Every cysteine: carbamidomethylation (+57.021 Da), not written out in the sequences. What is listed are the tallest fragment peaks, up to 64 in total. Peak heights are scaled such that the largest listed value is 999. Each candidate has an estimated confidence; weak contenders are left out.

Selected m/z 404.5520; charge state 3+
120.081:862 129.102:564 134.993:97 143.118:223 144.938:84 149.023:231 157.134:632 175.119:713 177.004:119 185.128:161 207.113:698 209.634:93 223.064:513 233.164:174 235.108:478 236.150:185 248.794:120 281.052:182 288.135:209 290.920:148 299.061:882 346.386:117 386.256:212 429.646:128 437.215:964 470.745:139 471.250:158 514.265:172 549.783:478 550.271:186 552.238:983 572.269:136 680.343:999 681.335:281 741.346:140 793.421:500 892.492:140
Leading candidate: LASFLKDFDR
Assignment confidence: 99%
Modifications: none
Calculated monoisotopic mass: 1210.6346 Da
Intensity explained: 61%
Bond coverage: 8 of 9
Species: Homo sapiens
Order not shown by the fragments: F8-D9
Fragment assignments: immonium F at 120.081; a2 at 157.134; y1 at 175.119; b2 at 185.128; SF-CO internal at 207.113; SF internal at 235.108; y3 at 437.215; y7(2+) at 470.745; y7(2+) M+1 at 471.250; y8(2+) at 514.265; y9(2+) at 549.783; y4 at 552.238; y5 at 680.343; y6 at 793.421

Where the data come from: The sample is from Homo sapiens. Proteolysis: trypsin. Note that fragmentation was by HCD.